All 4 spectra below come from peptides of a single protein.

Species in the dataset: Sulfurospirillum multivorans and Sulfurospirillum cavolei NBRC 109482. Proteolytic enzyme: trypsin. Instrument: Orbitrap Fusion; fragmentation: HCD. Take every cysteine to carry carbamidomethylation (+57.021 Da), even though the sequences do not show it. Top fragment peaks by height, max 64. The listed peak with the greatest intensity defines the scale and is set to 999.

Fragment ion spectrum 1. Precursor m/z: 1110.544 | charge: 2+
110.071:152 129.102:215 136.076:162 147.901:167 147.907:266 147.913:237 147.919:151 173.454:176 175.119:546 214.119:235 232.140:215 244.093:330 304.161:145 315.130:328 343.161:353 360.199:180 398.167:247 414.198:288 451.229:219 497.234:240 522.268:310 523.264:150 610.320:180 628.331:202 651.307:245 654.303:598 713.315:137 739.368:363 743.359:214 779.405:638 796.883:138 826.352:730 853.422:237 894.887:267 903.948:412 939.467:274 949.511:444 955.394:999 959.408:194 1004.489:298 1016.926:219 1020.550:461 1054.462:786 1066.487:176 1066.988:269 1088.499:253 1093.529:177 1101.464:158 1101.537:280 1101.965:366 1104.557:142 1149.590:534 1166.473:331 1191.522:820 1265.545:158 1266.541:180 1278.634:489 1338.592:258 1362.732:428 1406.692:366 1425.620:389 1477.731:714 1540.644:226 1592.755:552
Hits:
- VNEATLDAQEEAGIKEAFER - 99%
Interpreted peaks:
175.119: y1
304.161: y2
451.229: y3
522.268: y4
651.307: y5
779.405: y6
949.511: y8
1020.550: y9
1149.590: y10
1278.634: y11
1406.692: y12
1477.731: y13
739.368: y13²⁺
1592.755: y14
796.883: y14²⁺
853.422: y15²⁺
903.948: y16²⁺
939.467: y17²⁺
214.119: b2
343.161: b3
414.198: b4
628.331: b6
743.359: b7
497.234: b5-H2O
610.320: b6-H2O
1054.462: b10-NH3
1101.537: precursor-H2O²⁺
244.093: NE internal
315.130: NEA internal

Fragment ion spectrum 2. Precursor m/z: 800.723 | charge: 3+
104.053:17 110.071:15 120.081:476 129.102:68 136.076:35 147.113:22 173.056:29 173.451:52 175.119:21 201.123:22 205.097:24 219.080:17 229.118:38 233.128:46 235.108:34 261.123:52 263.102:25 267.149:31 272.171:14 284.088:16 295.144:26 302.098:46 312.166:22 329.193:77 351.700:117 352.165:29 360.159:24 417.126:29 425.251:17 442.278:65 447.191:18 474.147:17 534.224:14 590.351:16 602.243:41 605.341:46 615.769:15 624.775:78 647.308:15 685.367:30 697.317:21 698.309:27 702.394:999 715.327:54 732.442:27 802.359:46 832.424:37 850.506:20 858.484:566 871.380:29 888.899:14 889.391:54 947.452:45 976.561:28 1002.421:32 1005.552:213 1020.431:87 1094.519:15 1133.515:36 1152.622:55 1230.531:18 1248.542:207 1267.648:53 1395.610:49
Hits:
- DGEDGKLSSMLDFFGVPYIGPR - 99%
Interpreted peaks:
175.119: y1
272.171: y2
329.193: y3
442.278: y4
605.341: y5
702.394: y6
351.700: y6²⁺
858.484: y8
1005.552: y9
1152.622: y10
1267.648: y11
173.056: b2
302.098: b3
417.126: b4
474.147: b5
602.243: b6
715.327: b7
802.359: b8
889.391: b9
1020.431: b10
1133.515: b11
1248.542: b12
624.775: b12²⁺
1395.610: b13
698.309: b13²⁺
312.166: y3-NH3
425.251: y4-NH3
685.367: y6-NH3
284.088: b3-H2O
697.317: b7-H2O
871.380: b9-H2O
1002.421: b10-H2O
1230.531: b12-H2O
615.769: b12-H2O²⁺
201.123: LS internal
205.097: FG internal
219.080: SM internal
229.118: LD internal
233.128: PY-CO internal
235.108: DF-CO internal
261.123: PY internal
263.102: DF internal
267.149: FF-CO internal
295.144: FF internal
352.165: FFG internal
360.159: MLD internal
447.191: SMLD internal
104.053: immonium M
120.081: immonium F
136.076: immonium Y

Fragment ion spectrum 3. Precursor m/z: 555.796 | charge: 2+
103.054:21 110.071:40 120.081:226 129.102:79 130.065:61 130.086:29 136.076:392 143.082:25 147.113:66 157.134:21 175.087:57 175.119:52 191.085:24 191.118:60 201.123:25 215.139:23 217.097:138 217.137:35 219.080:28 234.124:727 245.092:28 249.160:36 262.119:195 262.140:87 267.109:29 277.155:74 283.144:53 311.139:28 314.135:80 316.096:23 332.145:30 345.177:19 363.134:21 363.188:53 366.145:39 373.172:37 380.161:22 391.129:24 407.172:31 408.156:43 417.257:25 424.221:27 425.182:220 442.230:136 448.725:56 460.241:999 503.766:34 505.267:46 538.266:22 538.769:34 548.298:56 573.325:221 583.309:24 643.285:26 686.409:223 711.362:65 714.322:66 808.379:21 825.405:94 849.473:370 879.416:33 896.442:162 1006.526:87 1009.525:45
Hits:
- NFYLIPTDK - 99%
Interpreted peaks:
147.113: y1
262.140: y2
363.188: y3
460.241: y4
573.325: y5
686.409: y6
849.473: y7
262.119: b2
425.182: b3
538.266: b4
129.102: y1-H2O
130.086: y1-NH3
345.177: y3-H2O
442.230: y4-H2O
245.092: b2-NH3
407.172: b3-H2O
408.156: b3-NH3
234.124: a2
249.160: YL-CO internal
277.155: YL internal
283.144: FY-CO internal
311.139: FY internal
314.135: PTD internal
424.221: FYL internal
120.081: immonium F
136.076: immonium Y

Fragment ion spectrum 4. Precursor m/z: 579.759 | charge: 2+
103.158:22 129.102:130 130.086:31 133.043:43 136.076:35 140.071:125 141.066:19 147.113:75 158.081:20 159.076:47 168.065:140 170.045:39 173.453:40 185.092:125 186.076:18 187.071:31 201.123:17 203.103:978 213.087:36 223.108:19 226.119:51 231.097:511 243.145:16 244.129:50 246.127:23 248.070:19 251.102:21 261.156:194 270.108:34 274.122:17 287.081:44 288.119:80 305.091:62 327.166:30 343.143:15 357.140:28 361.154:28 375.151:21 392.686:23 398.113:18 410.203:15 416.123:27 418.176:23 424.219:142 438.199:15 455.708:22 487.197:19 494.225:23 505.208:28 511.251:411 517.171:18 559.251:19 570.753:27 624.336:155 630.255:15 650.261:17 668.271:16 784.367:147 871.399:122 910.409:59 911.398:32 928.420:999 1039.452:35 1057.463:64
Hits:
- TEGSCISYNK - 99%
Interpreted peaks:
147.113: y1
261.156: y2
424.219: y3
511.251: y4
624.336: y5
784.367: y6
392.686: y6²⁺
871.399: y7
928.420: y8
1057.463: y9
231.097: b2
288.119: b3
375.151: b4
129.102: y1-H2O
130.086: y1-NH3
243.145: y2-H2O
244.129: y2-NH3
494.225: y4-NH3
910.409: y8-H2O
911.398: y8-NH3
455.708: y8-H2O²⁺
1039.452: y9-H2O
213.087: b2-H2O
270.108: b3-H2O
357.140: b4-H2O
517.171: b5-H2O
630.255: b6-H2O
203.103: a2
570.753: precursor-H2O²⁺
159.076: EG-CO internal
187.071: EG internal
201.123: IS internal
223.108: SY-CO internal
246.127: CI-CO internal
248.070: SC internal
251.102: SY internal
274.122: CI internal
287.081: GSC-H2O internal
305.091: GSC internal
343.143: SCI-H2O internal
361.154: SCI internal
418.176: GSCI internal
133.043: immonium C(cam)
136.076: immonium Y

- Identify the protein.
  D-alanine--D-alanine ligase (ddl, A0AA86DY36, Sulfurospirillum multivorans).

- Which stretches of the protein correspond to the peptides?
  NFYLIPTDK (42-50), DGEDGKLSSMLDFFGVPYIGPR (98-119), TEGSCISYNK (120-129), VNEATLDAQEEAGIKEAFER (250-269).

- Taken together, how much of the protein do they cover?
  They cover 18% of the protein, 61 of its 344 residues.